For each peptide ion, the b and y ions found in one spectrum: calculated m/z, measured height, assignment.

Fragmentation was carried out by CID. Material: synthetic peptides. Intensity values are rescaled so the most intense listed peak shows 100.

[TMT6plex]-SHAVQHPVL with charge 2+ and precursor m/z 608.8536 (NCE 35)
[317.202,1] <b1>
[328.223,14] <y3>
[376.716,4] <b5 2+>
[445.246,27] <b6 2+>
[454.261,2] <b2>
[465.282,4] <y4>
[493.772,100] <b7 2+>
[525.298,4] <b3>
[543.306,50] <b8 2+>
[593.341,2] <y5>
[624.367,9] <b4>
[752.425,25] <b5>
[889.484,43] <b6>

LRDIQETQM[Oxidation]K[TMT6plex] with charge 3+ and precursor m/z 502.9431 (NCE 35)
[262.159,14] <y2 2+>
[270.192,4] <b2>
[313.685,4] <b5 2+>
[326.189,29] <y3 2+>
[376.276,100] <y1>
[378.206,8] <b6 2+>
[385.219,8] <b3>
[428.730,29] <b7 2+>
[441.234,17] <y5 2+>
[492.759,43] <b8 2+>
[498.303,4] <b4>
[523.311,100] <y2>
[566.277,44] <b9 2+>
[619.318,8] <y8 2+>
[626.362,32] <b5>
[651.370,21] <y3>
[752.417,3] <y4>
[755.405,28] <b6>
[856.452,15] <b7>
[984.511,4] <b8>

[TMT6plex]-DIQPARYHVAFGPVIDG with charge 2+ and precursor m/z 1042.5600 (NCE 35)
[345.197,7] <b1>
[458.281,4] <b2>
[500.271,2] <y5>
[557.293,3] <y6>
[586.340,11] <b3>
[587.798,3] <y11 2+>
[605.830,6] <b8 2+>
[655.364,5] <b9 2+>
[690.883,12] <b10 2+>
[704.361,3] <y7>
[754.430,1] <b5>
[764.417,19] <b11 2+>
[775.398,3] <y8>
[792.928,15] <b12 2+>
[841.454,9] <b13 2+>
[870.465,6] <y16 2+>
[874.467,1] <y9>
[890.988,37] <b14 2+>
[910.531,4] <b6>
[947.530,31] <b15 2+>
[1005.044,100] <b16 2+>
[1011.526,4] <y10>
[1073.594,3] <b7>
[1174.589,1] <y11>
[1210.653,7] <b8>
[1309.721,14] <b9>
[1330.690,1] <y12>
[1380.759,10] <b10>
[1498.780,11] <y14>
[1527.827,9] <b11>
[1584.848,4] <b12>
[1626.839,2] <y15>
[1739.923,5] <y16>

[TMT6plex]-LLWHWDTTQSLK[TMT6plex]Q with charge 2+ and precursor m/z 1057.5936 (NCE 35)
[343.254,12] <b1>
[456.338,30] <b2>
[504.334,12] <y2>
[617.418,6] <y3>
[641.843,2] <b8 2+>
[642.418,35] <b3>
[704.450,13] <y4>
[705.872,3] <b9 2+>
[736.888,6] <y10 2+>
[779.477,35] <b4>
[829.928,3] <y11 2+>
[832.509,8] <y5>
[886.470,8] <y12 2+>
[933.557,11] <y6>
[965.556,16] <b5>
[984.559,100] <b12 2+>
[1034.604,56] <y7>
[1080.583,46] <b6>
[1149.631,35] <y8>
[1181.630,3] <b7>
[1282.678,3] <b8>
[1335.711,45] <y9>
[1410.737,8] <b9>
[1472.770,44] <y10>
[1497.769,3] <b10>
[1610.853,6] <b11>
[1658.849,19] <y11>
[1771.933,8] <y12>

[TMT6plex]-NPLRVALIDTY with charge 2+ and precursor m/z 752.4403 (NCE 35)
[344.213,5] <b1>
[405.263,1] <b5 2+>
[441.266,3] <b2>
[497.324,7] <b7 2+>
[554.350,10] <b3>
[580.837,1] <y10 2+>
[611.379,100] <b9 2+>
[624.324,1] <y5>
[661.903,13] <b10 2+>
[695.361,3] <y6>
[710.451,2] <b4>
[880.557,4] <b6>
[950.531,1] <y8>
[993.641,5] <b7>
[1106.725,4] <b8>
[1160.667,9] <y10>
[1221.752,2] <b9>

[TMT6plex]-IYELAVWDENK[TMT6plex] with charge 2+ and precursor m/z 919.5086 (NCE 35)
[343.254,22] <b1>
[376.276,14] <y1>
[490.319,25] <y2>
[506.318,15] <b2>
[602.332,10] <y8 2+>
[619.361,77] <y3>
[635.360,60] <b3>
[734.388,34] <y4>
[748.444,47] <b4>
[819.481,100] <b5>
[1019.536,28] <y6>
[1090.573,29] <y7>
[1104.629,5] <b7>
[1203.657,17] <y8>
[1219.656,20] <b8>
[1332.700,5] <y9>
[1348.699,3] <b9>
[1495.763,8] <y10>

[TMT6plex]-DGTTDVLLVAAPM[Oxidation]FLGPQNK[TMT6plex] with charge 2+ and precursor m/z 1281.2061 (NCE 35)
[376.276,3] <y1>
[490.319,3] <y2>
[503.266,1] <b3>
[604.314,3] <b4>
[618.377,3] <y3>
[715.430,17] <y4>
[719.341,51] <b5>
[772.451,36] <y5>
[818.409,28] <b6>
[885.536,10] <y6>
[931.493,61] <b7>
[1032.604,9] <y7>
[1044.578,78] <b8>
[1143.646,100] <b9>
[1179.639,3] <y8>
[1214.683,97] <b10>
[1285.720,25] <b11>
[1347.729,35] <y10>
[1418.766,46] <y11>
[1517.835,19] <y12>
[1529.808,1] <b13>
[1630.919,9] <y13>
[1744.003,7] <y14>
[1789.961,4] <b15>
[1843.071,6] <y15>
[1846.982,3] <b16>

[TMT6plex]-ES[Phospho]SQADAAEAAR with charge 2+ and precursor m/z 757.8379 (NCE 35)
[246.156,1] <y2>
[317.193,17] <y3>
[359.213,16] <b1>
[387.691,1] <y8 2+>
[446.236,9] <y4>
[495.236,3] <y10 2+>
[517.273,8] <y5>
[526.211,11] <b2>
[578.735,2] <y11 2+>
[588.310,100] <y6>
[613.243,6] <b3>
[703.337,21] <y7>
[741.302,17] <b4>
[774.374,15] <y8>
[812.339,9] <b5>
[902.433,7] <y9>
[927.366,52] <b6>
[989.465,56] <y10>
[998.403,5] <b7>
[1069.440,5] <b8>
[1156.463,7] <y11>
[1198.483,11] <b9>
[1269.520,3] <b10>
[1340.557,9] <b11>

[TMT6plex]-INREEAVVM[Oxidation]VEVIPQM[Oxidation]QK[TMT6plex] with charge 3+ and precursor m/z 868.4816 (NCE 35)
[376.276,5] <y1>
[436.245,1] <b5 2+>
[438.744,9] <y5 2+>
[471.764,1] <b6 2+>
[495.286,2] <y6 2+>
[504.334,2] <y2>
[521.298,2] <b7 2+>
[570.832,2] <b8 2+>
[644.350,8] <b9 2+>
[651.370,2] <y3>
[693.884,8] <b10 2+>
[732.394,1] <y10 2+>
[742.441,2] <b4>
[758.406,40] <b11 2+>
[779.428,2] <y4>
[781.928,2] <y11 2+>
[807.940,100] <b12 2+>
[831.462,3] <y12 2+>
[876.481,27] <y5>
[913.008,2] <b14 2+>
[977.037,1] <b15 2+>
[989.565,8] <y6>
[1041.589,4] <b7>
[1050.555,1] <b16 2+>
[1088.634,4] <y7>
[1114.584,2] <b17 2+>
[1140.657,3] <b8>
[1217.676,2] <y8>
[1386.761,1] <b10>
[1515.804,1] <b11>
[1614.872,1] <b12>
[1727.956,4] <b13>

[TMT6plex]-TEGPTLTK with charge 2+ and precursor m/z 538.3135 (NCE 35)
[231.650,2] <y4 2+>
[248.160,37] <y2>
[280.176,4] <y5 2+>
[331.218,8] <b1>
[361.245,12] <y3>
[373.208,4] <y7 2+>
[460.260,50] <b2>
[462.292,8] <y4>
[517.282,100] <b3>
[559.345,8] <y5>
[614.335,8] <b4>
[616.366,23] <y6>
[715.382,52] <b5>
[745.409,6] <y7>
[828.466,77] <b6>
[929.514,38] <b7>

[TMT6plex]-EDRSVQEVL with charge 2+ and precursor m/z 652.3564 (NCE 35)
[231.170,1] <y2>
[359.213,6] <b1>
[408.724,2] <b5 2+>
[415.740,2] <y7 2+>
[473.254,13] <y8 2+>
[474.240,16] <b2>
[488.271,1] <y4>
[537.275,100] <b7 2+>
[586.809,98] <b8 2+>
[587.340,53] <y5>
[630.341,19] <b3>
[717.373,2] <b4>
[816.441,3] <b5>
[830.473,12] <y7>
[944.500,3] <b6>
[945.500,5] <y8>
[1073.542,6] <b7>
[1172.611,1] <b8>